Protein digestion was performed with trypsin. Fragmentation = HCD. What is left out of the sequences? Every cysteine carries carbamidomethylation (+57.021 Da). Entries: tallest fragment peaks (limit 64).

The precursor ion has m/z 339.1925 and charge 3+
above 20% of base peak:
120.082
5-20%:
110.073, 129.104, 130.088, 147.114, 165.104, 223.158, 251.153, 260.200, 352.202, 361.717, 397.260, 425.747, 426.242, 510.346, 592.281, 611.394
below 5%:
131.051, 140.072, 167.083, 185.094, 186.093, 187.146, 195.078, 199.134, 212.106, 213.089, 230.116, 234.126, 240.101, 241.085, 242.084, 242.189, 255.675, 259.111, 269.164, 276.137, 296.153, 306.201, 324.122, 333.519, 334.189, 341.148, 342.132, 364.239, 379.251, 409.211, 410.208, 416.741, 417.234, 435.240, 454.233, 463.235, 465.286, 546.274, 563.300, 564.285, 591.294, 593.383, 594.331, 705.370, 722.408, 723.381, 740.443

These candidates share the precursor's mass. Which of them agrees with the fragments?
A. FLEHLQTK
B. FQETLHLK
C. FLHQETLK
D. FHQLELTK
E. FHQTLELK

Choose B, FQETLHLK. How many b and y ions match? 1 for A, 10 for B, 2 for C, 1 for D and 2 for E.

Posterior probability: 99%
Ion assignments:
- immonium H, 110.073
- immonium F, 120.082
- y1-H2O+, 129.104
- y1-NH3+, 130.088
- y1+, 147.114
- y3++, 199.134
- LH-CO internal, 223.158
- y2-H2O+, 242.189
- LH internal, 251.153
- y4++, 255.675
- b2-NH3+, 259.111
- y2+, 260.200
- b2+, 276.137
- y5++, 306.201
- parent-NH3+++, 333.519
- TLH-H2O internal, 334.189
- TLH internal, 352.202
- y6-H2O++, 361.717
- LHL internal, 364.239
- y3-H2O+, 379.251
- y3+, 397.260
- y7-H2O++, 425.747
- y7-NH3++, 426.242
- TLHL internal, 465.286
- y4+, 510.346
- y5-H2O+, 593.383
- y5+, 611.394
- y6+, 740.443